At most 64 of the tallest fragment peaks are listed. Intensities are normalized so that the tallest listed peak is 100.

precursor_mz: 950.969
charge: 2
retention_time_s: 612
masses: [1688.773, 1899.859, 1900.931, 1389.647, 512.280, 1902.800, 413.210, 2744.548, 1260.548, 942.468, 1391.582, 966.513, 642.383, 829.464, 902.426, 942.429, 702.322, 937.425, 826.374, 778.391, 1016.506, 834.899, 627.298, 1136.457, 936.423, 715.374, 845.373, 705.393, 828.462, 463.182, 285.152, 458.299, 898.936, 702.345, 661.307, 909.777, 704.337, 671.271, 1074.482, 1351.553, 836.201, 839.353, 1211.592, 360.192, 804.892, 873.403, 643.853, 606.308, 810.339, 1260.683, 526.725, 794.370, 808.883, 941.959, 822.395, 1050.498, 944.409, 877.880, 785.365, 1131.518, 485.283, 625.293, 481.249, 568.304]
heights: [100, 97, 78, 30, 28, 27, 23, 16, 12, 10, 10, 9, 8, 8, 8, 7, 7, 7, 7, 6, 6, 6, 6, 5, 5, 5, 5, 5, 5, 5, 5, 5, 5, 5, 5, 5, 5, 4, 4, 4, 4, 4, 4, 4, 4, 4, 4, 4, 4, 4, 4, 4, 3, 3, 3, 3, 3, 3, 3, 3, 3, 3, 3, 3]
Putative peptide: [+57.0215]-VQQVPENISFPAEEEK - toss-up
Matched peaks:
y12 1389.65
b4 512.28
b3 413.21
prec-NH3(2+) 942.43
y6 702.32
y8 936.42
b2 285.15
y14(2+) 808.88
prec-H2O(2+) 941.96

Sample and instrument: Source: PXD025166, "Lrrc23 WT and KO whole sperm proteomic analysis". Sampled organism(s): Mus musculus. Experimental condition: material: sperm; genotype: wild type; extract: urea lysate, trypsin digest. Protein cleavage by trypsin. Acquisition was done on timsTOF Pro.